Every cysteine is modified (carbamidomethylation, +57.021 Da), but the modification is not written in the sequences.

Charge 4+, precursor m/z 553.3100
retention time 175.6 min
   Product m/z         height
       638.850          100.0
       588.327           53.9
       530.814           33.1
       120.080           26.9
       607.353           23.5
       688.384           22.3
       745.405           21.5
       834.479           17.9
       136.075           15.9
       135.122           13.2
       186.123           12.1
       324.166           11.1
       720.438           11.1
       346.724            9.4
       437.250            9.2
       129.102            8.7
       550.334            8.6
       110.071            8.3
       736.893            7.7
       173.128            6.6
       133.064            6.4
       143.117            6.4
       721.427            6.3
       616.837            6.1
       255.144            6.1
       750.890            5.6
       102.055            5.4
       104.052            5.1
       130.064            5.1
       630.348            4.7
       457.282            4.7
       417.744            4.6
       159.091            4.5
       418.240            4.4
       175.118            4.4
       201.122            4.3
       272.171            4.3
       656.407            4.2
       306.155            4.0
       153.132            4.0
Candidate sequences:
1. VSHLLGINVTDFTRGILTPR isolated at M+1: probable, 90%
Modified residues: none; Formula: C99H165N29O28; Share of listed intensity explained: 76%; Bonds covered: 13 of 19; Protein: Myosin-9 (MYH9, P35579); Precursor neutral mass: 2209.211 Da (M+1 peak); Order not fixed by the main ion series: V1-H3, T13-R14, G15-T18
Ion assignments: H immonium = 110.07, F immonium = 120.08, int. VT-CO = 173.13, y1 = 175.12, int. VT = 201.12, y2-NH3 = 255.14, y2 = 272.17, b3-H2O = 306.16, b3 = 324.17, b8++ = 417.74, b4 = 437.25, y8++ = 457.28, y9++ = 530.81, b5 = 550.33, y10++ = 588.33, b6 = 607.35, y11++ = 638.85, y6 = 656.41, y12++ = 688.38, b7 = 720.44, y13-NH3++ = 736.89, y13++ = 745.41, b8 = 834.48

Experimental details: Species of origin: Homo sapiens. Enzyme: trypsin. Fragmentation method: HCD.